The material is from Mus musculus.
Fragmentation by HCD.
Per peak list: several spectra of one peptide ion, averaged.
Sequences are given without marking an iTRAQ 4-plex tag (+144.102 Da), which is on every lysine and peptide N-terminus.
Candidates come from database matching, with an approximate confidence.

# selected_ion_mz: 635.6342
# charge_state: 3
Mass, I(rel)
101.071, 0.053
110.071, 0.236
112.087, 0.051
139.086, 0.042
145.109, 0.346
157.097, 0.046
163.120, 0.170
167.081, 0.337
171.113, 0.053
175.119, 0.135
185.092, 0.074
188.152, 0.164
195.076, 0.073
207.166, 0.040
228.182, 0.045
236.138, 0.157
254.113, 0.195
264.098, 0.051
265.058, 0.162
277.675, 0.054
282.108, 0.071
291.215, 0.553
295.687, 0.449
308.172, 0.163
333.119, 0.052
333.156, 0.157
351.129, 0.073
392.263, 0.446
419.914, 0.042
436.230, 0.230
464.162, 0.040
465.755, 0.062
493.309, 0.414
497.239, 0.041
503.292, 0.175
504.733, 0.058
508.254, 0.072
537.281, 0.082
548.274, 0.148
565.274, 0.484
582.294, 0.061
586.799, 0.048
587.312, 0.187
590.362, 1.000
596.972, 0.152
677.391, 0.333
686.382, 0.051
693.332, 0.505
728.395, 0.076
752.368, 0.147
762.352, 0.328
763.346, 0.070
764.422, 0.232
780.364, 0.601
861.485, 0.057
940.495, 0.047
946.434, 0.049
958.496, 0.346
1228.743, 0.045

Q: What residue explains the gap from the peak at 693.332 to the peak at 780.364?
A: The gap amounts to 87.032; the matching residue is serine (S) at residue mass 87.032.

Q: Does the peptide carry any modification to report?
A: Yep: phosphorylation on S7.

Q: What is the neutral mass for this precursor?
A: Evaluating 3 × (m/z − 1.00728) gives 1903.881 Da.

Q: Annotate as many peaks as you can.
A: y(1) +K 291.215, y(2) +T 392.263, y(3) +T 493.309, y(4) +P 590.362, y(4)^2 295.687, y(5) +S 677.391, y(6) +S 764.422, y(7) +P 861.485, b(1) +Y 308.172, b(2) +Q 436.230, b(3) +E 565.274, b(4) +Q 693.332, b(5) +S 780.364, y(8)-H3PO4^2 465.755, b(5)-H2O 762.352, b(5)-NH3 763.346, b(7)-H3PO4 946.434, a(3) 537.281, a(5) 752.368, internal SP-CO 157.097, internal SP-H2O 167.081, internal SP 185.092, internal PS[+79.9663] 265.058, immonium Q 101.071, cleaved tag 145.109

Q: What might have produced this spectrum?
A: {"YQEQSPS[+79.9663]PSSPTTK": "high, 98%"}

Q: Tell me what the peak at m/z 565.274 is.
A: Peak at m/z 565.274, assigned b(3): the first 3 residues (YQE), charge 1+.